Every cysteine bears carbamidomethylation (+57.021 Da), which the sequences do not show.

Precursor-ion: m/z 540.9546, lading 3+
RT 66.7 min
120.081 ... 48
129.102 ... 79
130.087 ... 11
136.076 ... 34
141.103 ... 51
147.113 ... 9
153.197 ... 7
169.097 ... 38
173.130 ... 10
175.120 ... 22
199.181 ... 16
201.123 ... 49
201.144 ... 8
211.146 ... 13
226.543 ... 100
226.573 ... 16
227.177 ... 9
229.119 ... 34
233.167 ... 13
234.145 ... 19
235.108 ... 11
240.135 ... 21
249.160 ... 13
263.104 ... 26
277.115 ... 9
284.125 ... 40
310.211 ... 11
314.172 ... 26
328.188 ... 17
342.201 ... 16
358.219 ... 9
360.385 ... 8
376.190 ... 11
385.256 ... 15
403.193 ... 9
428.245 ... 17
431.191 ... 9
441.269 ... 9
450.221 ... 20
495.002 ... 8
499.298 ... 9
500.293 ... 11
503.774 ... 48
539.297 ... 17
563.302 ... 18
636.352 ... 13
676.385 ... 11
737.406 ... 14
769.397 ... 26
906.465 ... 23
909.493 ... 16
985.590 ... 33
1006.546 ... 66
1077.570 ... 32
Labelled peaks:
175.120  y1
385.256  y3
499.298  y4
636.352  y5
737.406  y6
909.493  y8
1006.546  y9
503.774  y9²⁺
1077.570  y10
539.297  y10²⁺
169.097  b2
284.125  b3
431.191  b4
141.103  a2
240.135  internal APA
376.190  internal DFI
120.081  immonium F
Candidate: PADFIAPATTHNPIR (near certain)
Formula: C73H113N21O21 | Monoisotopic mass: 1619.8420 Da | Error: -0.0 ppm | Backbone bonds with an ion: 11 of 14 | Specificity: one end was not made by the enzyme | Order not fixed by the main ion series: P1-A2, A8-T9, P13-I14

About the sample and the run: Taxonomy: Fomitopsis pinicola. Protein digestion was performed with trypsin. MS instrument: Orbitrap Exploris 480.